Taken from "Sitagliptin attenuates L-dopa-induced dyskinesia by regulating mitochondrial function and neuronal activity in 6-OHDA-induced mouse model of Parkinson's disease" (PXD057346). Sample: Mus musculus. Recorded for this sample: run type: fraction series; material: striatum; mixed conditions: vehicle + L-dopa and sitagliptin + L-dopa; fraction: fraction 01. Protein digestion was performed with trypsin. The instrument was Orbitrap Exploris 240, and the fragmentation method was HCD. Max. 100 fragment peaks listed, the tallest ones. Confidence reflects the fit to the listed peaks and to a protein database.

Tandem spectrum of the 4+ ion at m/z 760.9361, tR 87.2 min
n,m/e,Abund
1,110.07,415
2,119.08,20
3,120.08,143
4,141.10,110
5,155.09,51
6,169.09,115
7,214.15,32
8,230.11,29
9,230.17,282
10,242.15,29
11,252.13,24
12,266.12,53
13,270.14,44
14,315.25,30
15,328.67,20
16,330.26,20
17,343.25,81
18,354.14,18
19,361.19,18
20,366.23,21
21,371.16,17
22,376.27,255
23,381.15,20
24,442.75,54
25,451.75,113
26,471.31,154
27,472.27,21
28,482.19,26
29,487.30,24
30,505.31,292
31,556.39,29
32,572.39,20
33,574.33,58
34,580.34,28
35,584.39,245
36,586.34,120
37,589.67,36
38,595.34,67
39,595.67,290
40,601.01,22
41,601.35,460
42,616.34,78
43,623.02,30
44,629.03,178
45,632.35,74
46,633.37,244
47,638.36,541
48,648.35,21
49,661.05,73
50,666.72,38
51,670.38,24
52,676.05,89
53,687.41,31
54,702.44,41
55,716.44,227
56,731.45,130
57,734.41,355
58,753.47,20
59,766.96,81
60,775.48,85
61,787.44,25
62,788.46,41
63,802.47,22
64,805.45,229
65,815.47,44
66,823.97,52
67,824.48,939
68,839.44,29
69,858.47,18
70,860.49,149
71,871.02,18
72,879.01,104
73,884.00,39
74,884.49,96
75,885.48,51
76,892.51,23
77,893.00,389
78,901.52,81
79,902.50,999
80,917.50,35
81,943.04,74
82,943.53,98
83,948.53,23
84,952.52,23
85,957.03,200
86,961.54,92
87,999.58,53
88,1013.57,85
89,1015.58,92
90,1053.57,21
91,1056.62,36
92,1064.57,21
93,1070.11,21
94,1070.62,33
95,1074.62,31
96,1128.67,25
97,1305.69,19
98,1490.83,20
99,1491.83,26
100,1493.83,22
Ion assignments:
110.07	imm H
120.08	imm F
141.10	int. PA-CO
169.09	int. PA
214.15	int. QL-CO
230.11	int. TQ
230.17	tag ion
242.15	int. QL
252.13	int. PAT-H2O
266.12	int. HQ
270.14	int. PAT
315.25	a1
343.25	b1
354.14	int. TDH
376.27	y1
381.15	int. DHQ
442.75	y6-H2O^2
451.75	y6^2
471.31	b2
482.19	int. TDHQ
487.30	y2-H2O
505.31	y2
556.39	a3
572.39	int. TLK(tmt)
574.33	int. K(tmt)TD
584.39	b3
595.67	b11^3
616.34	y3-NH3
633.37	y3
638.36	b12^3
676.05	b13^3
687.41	int. LK(tmt)TD
716.44	b8^2
731.45	b4
734.41	y4
766.96	b9^2
787.44	y5-H2O
805.45	y5
815.47	b10-H2O^2
824.48	b10^2
860.49	b5
884.00	b11-H2O^2
884.49	y6-H2O
885.48	y6-NH3
893.00	b11^2
902.50	y6
943.53	b6-H2O
948.53	b12-NH3^2
957.03	b12^2
961.54	b6
1013.57	b13^2
1015.58	y7
1056.62	b7-H2O
1070.11	b14^2
1070.62	b14^2 13C
1074.62	b7
1128.67	y8
Possible identities: {"(tmt)-LQLFETLK(tmt)TDHQLLPATQEK(tmt)": "confident"}
Mods: a TMT 6/10/11-plex tag on the N-terminus, a TMT 6/10/11-plex tag on K8 and a TMT 6/10/11-plex tag on K20
Intensity explained: 79%
Cleavages seen: 19 of 19
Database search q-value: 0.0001
Species: Mus musculus
Measured neutral mass: 3039.715 Da
Residues whose order the peaks leave open: none